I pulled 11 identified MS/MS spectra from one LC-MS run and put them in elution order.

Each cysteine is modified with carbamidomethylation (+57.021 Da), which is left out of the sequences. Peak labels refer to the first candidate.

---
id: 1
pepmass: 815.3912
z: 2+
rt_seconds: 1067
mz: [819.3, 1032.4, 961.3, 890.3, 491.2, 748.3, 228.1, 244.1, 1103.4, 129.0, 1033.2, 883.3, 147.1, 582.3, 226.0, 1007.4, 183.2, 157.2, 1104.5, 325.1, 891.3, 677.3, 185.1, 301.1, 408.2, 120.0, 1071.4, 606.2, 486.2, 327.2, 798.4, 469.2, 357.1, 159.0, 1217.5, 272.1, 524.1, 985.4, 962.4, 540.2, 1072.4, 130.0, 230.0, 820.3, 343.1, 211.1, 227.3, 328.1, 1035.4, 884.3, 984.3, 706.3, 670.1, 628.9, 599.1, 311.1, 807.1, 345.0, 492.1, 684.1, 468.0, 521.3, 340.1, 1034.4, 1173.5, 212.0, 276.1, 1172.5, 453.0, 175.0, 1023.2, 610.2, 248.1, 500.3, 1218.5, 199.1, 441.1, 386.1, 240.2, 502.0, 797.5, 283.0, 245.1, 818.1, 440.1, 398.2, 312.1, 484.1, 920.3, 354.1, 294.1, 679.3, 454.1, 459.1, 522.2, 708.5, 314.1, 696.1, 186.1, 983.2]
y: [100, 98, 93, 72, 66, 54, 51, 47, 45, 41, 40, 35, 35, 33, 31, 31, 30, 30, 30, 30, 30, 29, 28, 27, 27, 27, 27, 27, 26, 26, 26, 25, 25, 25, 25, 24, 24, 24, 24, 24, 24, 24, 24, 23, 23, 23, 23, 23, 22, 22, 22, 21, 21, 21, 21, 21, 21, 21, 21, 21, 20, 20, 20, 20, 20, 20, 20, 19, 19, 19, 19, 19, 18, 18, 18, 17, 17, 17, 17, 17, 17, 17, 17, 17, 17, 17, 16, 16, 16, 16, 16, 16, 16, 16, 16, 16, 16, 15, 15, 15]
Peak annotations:
- 147.1: y1 +K
- 294.1: y2 +F
- 408.2: y3 +N
- 521.3: y4 +L
- 883.3: y8
- 984.3: y9 +T
- 1071.4: y10 +S
- 1172.5: y11 +T
- 228.1: b2 +LN
- 357.1: b3 +E
- 129.0: y1-H2O
- 276.1: y2-H2O
- 211.1: b2-NH3
- 340.1: b3-NH3
- 440.1: b4-H2O
- 441.1: b4-NH3
- 120.0: imm(F)
- 884.3: y8 M+1
Matches:
1. LNETTSTGGM(ox)TLNFK (90%)
Precursor error: -2.3 ppm; Organism: Drosophila melanogaster

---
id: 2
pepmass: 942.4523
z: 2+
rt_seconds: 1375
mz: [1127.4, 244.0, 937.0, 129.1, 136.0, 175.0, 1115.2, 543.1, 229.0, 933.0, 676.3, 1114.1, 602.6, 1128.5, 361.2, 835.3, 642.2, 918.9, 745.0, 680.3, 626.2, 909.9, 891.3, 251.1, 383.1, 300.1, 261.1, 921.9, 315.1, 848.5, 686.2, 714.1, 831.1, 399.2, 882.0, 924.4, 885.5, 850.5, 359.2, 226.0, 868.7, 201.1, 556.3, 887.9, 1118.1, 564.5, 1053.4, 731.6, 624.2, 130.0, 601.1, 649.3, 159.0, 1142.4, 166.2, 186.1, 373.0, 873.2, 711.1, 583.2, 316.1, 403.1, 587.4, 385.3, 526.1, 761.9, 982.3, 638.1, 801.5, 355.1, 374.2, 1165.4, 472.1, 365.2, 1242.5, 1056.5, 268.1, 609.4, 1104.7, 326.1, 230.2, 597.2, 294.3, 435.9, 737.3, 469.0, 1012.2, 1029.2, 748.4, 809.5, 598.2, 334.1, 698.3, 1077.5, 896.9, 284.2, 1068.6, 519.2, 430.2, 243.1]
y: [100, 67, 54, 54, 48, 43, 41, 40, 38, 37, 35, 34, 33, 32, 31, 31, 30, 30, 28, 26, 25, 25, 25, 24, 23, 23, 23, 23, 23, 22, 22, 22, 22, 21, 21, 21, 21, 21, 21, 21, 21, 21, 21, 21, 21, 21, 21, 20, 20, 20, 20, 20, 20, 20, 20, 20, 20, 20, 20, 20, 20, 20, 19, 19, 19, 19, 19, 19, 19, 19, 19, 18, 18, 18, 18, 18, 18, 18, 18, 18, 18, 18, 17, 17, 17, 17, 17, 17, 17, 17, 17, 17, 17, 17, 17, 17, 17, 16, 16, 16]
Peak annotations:
- 261.1: y2 +NK
- 1127.4: y10
- 1242.5: y11 +D
- 229.0: b2 +DI
- 472.1: b4 +DQ
- 543.1: b5 +A
- 642.2: b6 +V
- 1053.4: b10
- 129.1: y1-H2O
- 243.1: y2-H2O
- 326.1: b3-H2O
- 526.1: b5-NH3
- 624.2: b6-H2O
- 201.1: a2
- 933.0: precursor-H2O²⁺
- 1128.5: y10 M+1
Matches:
1. DIDQAVDPAQNEDVLNK (99%)
Precursor error: -0.4 ppm; Organism: Drosophila melanogaster

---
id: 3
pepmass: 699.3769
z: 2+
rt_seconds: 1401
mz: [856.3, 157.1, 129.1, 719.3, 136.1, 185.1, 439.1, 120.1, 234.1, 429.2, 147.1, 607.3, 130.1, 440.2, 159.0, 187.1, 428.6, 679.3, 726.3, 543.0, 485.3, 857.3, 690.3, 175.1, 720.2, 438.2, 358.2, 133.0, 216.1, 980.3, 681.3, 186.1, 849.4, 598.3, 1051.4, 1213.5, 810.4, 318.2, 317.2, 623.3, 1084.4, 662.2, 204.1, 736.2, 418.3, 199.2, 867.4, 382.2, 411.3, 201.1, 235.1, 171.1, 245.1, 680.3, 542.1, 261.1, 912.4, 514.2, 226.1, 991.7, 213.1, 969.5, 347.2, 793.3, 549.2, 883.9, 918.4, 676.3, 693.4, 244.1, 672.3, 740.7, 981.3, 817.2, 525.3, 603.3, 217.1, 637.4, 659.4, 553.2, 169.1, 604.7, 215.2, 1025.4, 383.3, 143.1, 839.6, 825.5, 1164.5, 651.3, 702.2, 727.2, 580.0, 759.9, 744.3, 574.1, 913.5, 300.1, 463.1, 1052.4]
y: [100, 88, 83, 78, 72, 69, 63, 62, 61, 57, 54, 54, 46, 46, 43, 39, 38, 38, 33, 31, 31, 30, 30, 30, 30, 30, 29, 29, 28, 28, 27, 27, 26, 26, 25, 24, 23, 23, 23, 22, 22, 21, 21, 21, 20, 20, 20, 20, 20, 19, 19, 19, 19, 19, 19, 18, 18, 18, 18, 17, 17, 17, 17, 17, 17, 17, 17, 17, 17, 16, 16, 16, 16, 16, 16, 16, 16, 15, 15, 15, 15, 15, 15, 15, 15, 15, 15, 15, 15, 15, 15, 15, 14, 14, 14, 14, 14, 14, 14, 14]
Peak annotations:
- 147.1: y1 +K
- 234.1: y2 +S
- 347.2: y3 +L
- 418.3: y4 +A
- 549.2: y5 +M
- 719.3: y7 +GL
- 856.3: y8 +H
- 428.6: y8²⁺
- 969.5: y9 +I
- 485.3: y9²⁺
- 1084.4: y10 +D
- 543.0: y10²⁺
- 1213.5: y11 +E
- 607.3: y11²⁺
- 185.1: b2 +AI
- 429.2: b4 +ED
- 679.3: b6 +IH
- 849.4: b8 +GL
- 129.1: y1-H2O
- 216.1: y2-H2O
- 157.1: a2
- 514.2: a5
- 690.3: precursor-H2O²⁺
- 680.3: b6 M+1
- 720.2: y7 M+1
- 857.3: y8 M+1
Matches:
1. AIEDIHGLMALSK (99%)
Precursor error: +0.6 ppm; Organism: Drosophila melanogaster

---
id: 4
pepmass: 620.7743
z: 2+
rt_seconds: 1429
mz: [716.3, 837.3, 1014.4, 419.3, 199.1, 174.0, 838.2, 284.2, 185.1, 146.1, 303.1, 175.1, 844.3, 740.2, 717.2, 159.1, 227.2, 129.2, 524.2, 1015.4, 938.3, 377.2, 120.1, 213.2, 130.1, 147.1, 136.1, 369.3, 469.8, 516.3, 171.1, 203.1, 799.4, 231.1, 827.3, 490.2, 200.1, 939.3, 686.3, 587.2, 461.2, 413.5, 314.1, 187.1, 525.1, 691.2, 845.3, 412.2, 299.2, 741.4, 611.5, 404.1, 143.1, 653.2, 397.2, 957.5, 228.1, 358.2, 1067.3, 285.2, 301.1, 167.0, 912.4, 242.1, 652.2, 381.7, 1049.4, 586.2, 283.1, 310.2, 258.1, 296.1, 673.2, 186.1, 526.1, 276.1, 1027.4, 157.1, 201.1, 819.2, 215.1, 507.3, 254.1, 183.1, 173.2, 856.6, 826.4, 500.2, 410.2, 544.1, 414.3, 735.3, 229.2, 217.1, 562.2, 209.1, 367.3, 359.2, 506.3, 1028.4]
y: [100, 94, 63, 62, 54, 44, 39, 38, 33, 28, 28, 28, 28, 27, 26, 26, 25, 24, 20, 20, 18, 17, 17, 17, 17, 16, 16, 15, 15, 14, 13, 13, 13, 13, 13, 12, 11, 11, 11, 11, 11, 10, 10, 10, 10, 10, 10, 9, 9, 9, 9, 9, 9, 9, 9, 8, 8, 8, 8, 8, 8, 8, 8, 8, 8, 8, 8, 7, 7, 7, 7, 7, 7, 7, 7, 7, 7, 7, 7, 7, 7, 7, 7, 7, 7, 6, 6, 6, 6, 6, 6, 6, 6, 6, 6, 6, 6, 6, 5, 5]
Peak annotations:
- 276.1: y2 +EK
- 377.2: y3 +T
- 524.2: y4 +F
- 653.2: y5 +E
- 740.2: y6 +S
- 837.3: y7 +P
- 419.3: y7²⁺
- 938.3: y8 +T
- 469.8: y8²⁺
- 1067.3: y9 +E
- 174.0: b1 +(ac)-M
- 303.1: b2 +E
- 404.1: b3 +T
- 258.1: y2-H2O
- 506.3: y4-H2O
- 507.3: y4-NH3
- 819.2: y7-H2O
- 1049.4: y9-H2O
- 611.5: precursor-H2O²⁺
- 120.1: imm(F)
- 741.4: y6 M+1
- 838.2: y7 M+1
- 939.3: y8 M+1
Matches:
1. (ac)-METPSEFTEK (99%)
Precursor error: +0.9 ppm; Organism: Drosophila melanogaster

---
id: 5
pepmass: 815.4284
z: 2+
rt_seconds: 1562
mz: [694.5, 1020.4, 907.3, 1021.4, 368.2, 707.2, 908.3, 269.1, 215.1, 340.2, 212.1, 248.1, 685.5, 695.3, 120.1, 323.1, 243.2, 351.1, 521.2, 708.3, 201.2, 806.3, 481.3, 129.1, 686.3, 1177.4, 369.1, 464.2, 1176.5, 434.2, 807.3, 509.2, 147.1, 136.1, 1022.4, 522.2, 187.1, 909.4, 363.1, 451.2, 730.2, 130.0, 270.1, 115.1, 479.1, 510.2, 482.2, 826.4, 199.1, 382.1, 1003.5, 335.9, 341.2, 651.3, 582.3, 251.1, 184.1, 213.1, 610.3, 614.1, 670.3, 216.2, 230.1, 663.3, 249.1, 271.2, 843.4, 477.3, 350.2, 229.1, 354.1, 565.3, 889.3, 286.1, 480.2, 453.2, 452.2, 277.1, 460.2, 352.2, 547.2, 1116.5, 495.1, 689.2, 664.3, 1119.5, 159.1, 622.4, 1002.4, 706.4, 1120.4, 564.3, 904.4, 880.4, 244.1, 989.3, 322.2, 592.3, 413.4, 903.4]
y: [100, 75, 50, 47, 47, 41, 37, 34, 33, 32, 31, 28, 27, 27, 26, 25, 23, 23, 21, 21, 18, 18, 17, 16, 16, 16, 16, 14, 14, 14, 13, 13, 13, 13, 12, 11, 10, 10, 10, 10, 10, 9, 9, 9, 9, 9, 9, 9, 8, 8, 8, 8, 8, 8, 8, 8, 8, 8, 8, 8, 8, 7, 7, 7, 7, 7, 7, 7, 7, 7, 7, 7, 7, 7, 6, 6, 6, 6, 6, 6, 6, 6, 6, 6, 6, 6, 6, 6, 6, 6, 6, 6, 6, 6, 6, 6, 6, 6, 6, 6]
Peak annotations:
- 147.1: y1 +K
- 248.1: y2 +T
- 363.1: y3 +D
- 434.2: y4 +A
- 521.2: y5 +S
- 707.2: y6 +W
- 806.3: y7 +V
- 907.3: y8 +T
- 1020.4: y9 +I
- 1119.5: y10 +V
- 1176.5: y11 +G
- 694.5: y13²⁺ +PN
- 243.2: b2 +IE
- 340.2: b3 +P
- 610.3: b6 +NGV
- 129.1: y1-H2O
- 230.1: y2-H2O
- 689.2: y6-H2O
- 889.3: y8-H2O
- 1002.4: y9-H2O
- 1003.5: y9-NH3
- 685.5: y13-H2O²⁺
- 322.2: b3-H2O
- 323.1: b3-NH3
- 592.3: b6-H2O
- 706.4: b7-NH3
- 215.1: a2
- 582.3: a6
- 159.1: imm(W)
- 708.3: y6 M+1
- 908.3: y8 M+1
- 1021.4: y9 M+1
Matches:
1. IEPNGVITVWSADTK (99%)
Precursor error: +0.8 ppm; Organism: Drosophila melanogaster

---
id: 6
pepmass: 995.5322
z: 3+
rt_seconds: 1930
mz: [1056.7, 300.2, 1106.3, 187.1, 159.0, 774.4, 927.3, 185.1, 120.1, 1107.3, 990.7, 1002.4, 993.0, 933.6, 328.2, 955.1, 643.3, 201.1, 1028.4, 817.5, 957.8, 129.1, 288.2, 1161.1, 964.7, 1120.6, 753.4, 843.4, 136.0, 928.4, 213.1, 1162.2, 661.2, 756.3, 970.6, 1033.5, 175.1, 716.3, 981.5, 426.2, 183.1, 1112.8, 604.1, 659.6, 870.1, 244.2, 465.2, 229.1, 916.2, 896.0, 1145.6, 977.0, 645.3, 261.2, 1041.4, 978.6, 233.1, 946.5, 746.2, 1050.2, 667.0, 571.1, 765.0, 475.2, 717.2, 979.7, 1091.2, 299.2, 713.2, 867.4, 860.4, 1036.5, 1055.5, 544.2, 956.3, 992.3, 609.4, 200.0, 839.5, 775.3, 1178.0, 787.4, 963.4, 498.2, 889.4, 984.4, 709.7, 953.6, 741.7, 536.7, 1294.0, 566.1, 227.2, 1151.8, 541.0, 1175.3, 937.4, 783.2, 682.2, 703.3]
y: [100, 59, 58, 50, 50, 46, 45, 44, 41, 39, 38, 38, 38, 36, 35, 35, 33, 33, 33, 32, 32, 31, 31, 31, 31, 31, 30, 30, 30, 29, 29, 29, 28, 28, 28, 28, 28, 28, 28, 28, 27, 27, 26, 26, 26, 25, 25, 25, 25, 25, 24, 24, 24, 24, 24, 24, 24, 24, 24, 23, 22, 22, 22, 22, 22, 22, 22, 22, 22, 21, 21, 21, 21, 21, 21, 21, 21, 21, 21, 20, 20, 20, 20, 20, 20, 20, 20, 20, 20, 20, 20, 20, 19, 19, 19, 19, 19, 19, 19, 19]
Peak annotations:
- 604.1: y6
- 843.4: y16²⁺
- 993.0: y19²⁺ +GIK
- 1028.4: y20²⁺ +A
- 1056.7: y21²⁺ +G
- 1106.3: y22²⁺ +V
- 1294.0: y25²⁺ +DFL
- 896.0: y26³⁺ +V
- 933.6: y27³⁺ +L
- 187.1: b2 +SV
- 300.2: b3 +L
- 661.2: b6 +VDF
- 774.4: b7 +L
- 927.3: b19²⁺
- 129.1: y1-H2O
- 159.0: a2
- 643.3: y18³⁺ or b6-H2O
- 120.1: imm(F)
- 136.0: imm(Y)
- 775.3: b7 M+1
Matches:
1. SVLVDFLVGAGIKPVSIASYNHLGNNDGK (99%)
Precursor error: -0.7 ppm; Organism: Drosophila melanogaster

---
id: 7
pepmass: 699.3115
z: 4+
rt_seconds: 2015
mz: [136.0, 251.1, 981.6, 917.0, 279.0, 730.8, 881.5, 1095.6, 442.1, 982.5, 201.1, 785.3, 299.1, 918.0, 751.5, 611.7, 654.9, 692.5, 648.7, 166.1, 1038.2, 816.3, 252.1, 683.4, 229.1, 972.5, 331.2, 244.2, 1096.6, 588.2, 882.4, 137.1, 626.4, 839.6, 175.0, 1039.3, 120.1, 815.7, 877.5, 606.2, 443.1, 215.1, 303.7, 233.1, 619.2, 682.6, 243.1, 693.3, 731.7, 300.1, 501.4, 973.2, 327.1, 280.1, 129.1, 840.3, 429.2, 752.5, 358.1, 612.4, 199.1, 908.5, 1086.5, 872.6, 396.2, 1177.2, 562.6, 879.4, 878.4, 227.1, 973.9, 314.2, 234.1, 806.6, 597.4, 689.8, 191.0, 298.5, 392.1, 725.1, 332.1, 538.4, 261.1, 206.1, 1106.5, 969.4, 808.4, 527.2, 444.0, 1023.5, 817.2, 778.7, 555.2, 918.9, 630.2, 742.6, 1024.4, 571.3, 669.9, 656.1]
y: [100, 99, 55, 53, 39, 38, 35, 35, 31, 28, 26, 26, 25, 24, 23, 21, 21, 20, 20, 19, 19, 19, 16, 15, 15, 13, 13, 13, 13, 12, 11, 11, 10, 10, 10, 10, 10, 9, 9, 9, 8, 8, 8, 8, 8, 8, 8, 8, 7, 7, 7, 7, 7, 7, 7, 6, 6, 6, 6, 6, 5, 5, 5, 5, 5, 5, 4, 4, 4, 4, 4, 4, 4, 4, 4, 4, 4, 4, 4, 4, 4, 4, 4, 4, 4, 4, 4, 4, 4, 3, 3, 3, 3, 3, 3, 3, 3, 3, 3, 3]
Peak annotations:
- 175.0: y1 +R
- 331.2: y2 +R
- 166.1: y2²⁺
- 606.2: y4 +CD
- 626.4: y10²⁺
- 751.5: y12²⁺ +HL
- 881.5: y14²⁺ +ME
- 917.0: y15²⁺ +A
- 611.7: y15³⁺
- 981.6: y16²⁺ +E
- 654.9: y16³⁺
- 1038.2: y17²⁺ +I
- 692.5: y17³⁺
- 1095.6: y18²⁺ +D
- 730.8: y18³⁺
- 1177.2: y19²⁺ +Y
- 785.3: y19³⁺
- 839.6: y20³⁺ +Y
- 279.0: b2 +DY
- 442.1: b3 +Y
- 314.2: y2-NH3
- 429.2: y3-NH3
- 1106.5: y9-NH3
- 972.5: y16-H2O²⁺
- 261.1: b2-H2O
- 251.1: a2
- 816.3: y13²⁺ or b6-NH3
- 120.1: imm(F)
- 136.0: imm(Y)
- 443.1: b3 M+1
Matches:
1. DYYYDIEAMEHLQAFIADCDRR (99%)
Precursor error: +0.2 ppm; Organism: Drosophila melanogaster

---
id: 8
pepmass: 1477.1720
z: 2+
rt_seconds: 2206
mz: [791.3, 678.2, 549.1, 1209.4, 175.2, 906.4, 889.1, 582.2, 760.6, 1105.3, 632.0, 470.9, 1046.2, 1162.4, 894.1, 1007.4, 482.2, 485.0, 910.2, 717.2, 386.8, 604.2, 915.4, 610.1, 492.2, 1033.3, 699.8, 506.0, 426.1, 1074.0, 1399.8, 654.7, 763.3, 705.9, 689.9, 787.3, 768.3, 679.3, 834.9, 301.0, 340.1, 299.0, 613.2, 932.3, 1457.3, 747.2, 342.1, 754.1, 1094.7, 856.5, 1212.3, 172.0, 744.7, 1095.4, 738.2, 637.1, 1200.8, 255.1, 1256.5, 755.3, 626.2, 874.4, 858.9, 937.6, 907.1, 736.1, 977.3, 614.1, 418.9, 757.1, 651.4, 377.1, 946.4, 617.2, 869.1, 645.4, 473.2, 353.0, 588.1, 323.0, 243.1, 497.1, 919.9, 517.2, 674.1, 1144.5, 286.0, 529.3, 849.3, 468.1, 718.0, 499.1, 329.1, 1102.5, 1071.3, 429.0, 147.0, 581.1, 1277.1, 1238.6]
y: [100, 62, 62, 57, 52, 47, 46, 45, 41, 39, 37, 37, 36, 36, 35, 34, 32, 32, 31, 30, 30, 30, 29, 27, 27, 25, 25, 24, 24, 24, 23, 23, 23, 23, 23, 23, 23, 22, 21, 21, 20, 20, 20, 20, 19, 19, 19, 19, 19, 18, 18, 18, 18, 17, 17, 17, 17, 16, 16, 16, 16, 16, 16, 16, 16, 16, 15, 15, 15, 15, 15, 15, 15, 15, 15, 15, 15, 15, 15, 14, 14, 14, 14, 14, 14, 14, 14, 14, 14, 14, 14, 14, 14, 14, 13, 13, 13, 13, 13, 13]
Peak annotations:
- 175.2: y1 +R
- 549.1: y4 +CTL
- 678.2: y5 +E
- 791.3: y6 +L
- 906.4: y7 +D
- 1007.4: y8 +T
- 1209.4: y10 +DS
- 1238.6: y21²⁺
- 736.1: b6
- 977.3: b8 +QL
- 1162.4: b10 +NA
- 679.3: y5 M+1
Matches:
1. TECSEEQLNAIDQLIDSTDLECTLR (99%)
Precursor error: -1.2 ppm; Organism: Drosophila melanogaster

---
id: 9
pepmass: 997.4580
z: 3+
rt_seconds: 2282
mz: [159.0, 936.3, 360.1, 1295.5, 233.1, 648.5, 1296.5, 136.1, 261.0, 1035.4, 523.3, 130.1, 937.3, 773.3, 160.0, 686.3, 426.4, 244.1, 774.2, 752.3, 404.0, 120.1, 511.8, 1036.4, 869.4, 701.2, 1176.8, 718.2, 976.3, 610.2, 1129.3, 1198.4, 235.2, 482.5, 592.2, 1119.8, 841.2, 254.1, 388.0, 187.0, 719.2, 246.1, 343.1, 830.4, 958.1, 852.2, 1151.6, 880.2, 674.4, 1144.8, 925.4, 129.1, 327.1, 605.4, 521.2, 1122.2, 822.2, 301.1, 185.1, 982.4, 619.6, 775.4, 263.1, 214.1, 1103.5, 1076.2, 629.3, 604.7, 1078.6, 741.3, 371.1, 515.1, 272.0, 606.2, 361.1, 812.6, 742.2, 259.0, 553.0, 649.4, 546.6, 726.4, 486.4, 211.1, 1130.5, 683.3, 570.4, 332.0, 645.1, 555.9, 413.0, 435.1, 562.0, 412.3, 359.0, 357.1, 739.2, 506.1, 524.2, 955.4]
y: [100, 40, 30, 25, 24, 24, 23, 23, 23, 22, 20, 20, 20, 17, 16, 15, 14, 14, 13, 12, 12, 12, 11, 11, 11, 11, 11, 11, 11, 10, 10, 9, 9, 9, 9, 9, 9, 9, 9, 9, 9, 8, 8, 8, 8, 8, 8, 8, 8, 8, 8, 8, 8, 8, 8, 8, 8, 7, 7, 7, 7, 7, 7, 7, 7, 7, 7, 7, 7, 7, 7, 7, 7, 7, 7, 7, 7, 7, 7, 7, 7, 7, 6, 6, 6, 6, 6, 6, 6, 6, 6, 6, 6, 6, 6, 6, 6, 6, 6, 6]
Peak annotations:
- 246.1: y2 +VK
- 360.1: y3 +N
- 523.3: y4 +Y
- 686.3: y5 +Y
- 773.3: y6 +S
- 936.3: y7 +Y
- 1035.4: y8 +V
- 1198.4: y9 +Y
- 1295.5: y10 +P
- 648.5: y10²⁺
- 741.3: y11²⁺ +W
- 259.0: b3 +GSN
- 388.0: b4 +E
- 718.2: b7 +CGI
- 976.3: b9 +EE
- 343.1: y3-NH3
- 371.1: b4-NH3
- 701.2: b7-NH3
- 958.1: b9-H2O
- 136.1: imm(Y)
- 159.0: imm(W)
- 361.1: y3 M+1
- 524.2: y4 M+1
- 937.3: y7 M+1
- 1036.4: y8 M+1
- 1296.5: y10 M+1
Matches:
1. GSNECGIEEYVLASWPYVYSYYNVK (99%)
Precursor error: +1.4 ppm; Organism: Drosophila melanogaster

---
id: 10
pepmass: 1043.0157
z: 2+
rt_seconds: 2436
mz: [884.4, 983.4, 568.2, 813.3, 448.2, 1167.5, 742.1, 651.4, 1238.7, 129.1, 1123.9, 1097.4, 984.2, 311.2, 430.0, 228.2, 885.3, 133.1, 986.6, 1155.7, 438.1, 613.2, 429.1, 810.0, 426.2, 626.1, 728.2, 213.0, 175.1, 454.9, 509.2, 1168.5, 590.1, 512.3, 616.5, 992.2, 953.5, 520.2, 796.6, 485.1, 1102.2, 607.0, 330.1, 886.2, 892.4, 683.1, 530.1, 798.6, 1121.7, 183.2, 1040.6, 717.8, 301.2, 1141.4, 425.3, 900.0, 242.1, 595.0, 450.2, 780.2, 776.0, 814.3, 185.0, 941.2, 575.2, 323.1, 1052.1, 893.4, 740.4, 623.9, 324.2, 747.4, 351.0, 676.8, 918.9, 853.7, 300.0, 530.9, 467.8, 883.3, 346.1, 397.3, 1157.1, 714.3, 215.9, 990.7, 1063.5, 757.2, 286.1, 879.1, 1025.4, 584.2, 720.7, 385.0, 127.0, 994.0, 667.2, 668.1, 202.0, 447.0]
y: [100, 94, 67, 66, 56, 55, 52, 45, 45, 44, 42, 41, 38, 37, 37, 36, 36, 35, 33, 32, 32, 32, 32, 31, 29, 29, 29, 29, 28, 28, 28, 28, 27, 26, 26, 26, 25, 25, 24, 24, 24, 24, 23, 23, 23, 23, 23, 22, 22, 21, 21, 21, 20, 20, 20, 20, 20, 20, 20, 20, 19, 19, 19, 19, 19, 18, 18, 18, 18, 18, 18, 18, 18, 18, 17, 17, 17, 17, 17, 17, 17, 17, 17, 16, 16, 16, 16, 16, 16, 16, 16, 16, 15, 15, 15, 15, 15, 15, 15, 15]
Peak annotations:
- 175.1: y1 +R
- 448.2: y3 +IC
- 595.0: y4 +F
- 742.1: y5 +F
- 813.3: y6 +A
- 884.4: y7 +A
- 983.4: y8 +V
- 1167.5: y10 +AL
- 584.2: y10²⁺
- 1238.7: y11 +A
- 1102.2: b11
- 728.2: b7-H2O
- 590.1: a6
- 430.0: b4-H2O or y3-H2O
- 814.3: y6 M+1
- 885.3: y7 M+1
- 984.2: y8 M+1
- 1168.5: y10 M+1
Matches:
1. GCTEVAQTAALVAAFFICR (99%)
Precursor error: -0.7 ppm; Organism: Drosophila melanogaster

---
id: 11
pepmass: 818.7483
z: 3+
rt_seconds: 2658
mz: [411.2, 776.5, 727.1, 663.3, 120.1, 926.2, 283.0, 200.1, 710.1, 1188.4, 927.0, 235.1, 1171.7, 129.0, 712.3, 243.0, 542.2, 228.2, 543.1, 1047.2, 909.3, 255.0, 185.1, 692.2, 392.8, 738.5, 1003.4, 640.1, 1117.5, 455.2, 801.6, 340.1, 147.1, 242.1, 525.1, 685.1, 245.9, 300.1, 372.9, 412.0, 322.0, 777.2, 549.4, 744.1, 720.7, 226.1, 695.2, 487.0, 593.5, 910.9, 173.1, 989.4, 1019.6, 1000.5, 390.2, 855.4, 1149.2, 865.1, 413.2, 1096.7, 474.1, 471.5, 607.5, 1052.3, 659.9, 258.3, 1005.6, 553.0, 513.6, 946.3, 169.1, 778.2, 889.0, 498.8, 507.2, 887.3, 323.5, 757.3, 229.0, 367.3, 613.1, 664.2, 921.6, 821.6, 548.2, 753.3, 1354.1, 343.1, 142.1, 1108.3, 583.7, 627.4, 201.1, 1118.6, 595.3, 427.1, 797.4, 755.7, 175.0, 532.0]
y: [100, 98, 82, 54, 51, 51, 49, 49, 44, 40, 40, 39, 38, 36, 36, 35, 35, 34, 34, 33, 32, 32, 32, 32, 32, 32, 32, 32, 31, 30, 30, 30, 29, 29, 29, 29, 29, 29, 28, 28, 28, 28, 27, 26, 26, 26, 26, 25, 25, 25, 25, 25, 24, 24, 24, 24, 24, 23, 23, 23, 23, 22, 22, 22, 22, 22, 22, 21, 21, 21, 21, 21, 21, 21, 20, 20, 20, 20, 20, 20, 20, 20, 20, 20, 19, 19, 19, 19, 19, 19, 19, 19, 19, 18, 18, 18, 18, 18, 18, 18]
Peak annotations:
- 175.0: y1 +R
- 322.0: y2 +F
- 663.3: y5 +NNL
- 776.5: y6 +L
- 1003.4: y8 +NL
- 1117.5: y9 +N
- 1188.4: y10 +A
- 169.1: b2 +(pyro)-QG
- 226.1: b3 +G
- 283.0: b4 +G
- 411.2: b5 +Q
- 542.2: b6 +M
- 727.1: b8 +NA
- 855.4: b9 +Q
- 926.2: b10 +A
- 525.1: b6-NH3
- 120.1: imm(F)
- 664.2: y5 M+1
- 1118.6: y9 M+1
Matches:
1. (pyro)-QGGGQMNAQAINLANNLLNNLFR (99%)
Precursor error: -0.1 ppm

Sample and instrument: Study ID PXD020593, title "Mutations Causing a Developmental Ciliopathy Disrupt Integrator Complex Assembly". The study covers Drosophila melanogaster and Homo sapiens. Sample details: strain: S2. The sample was digested using trypsin. The spectra were recorded on Orbitrap Fusion. Fragment masses are of low resolution, good to about 0.5 m/z.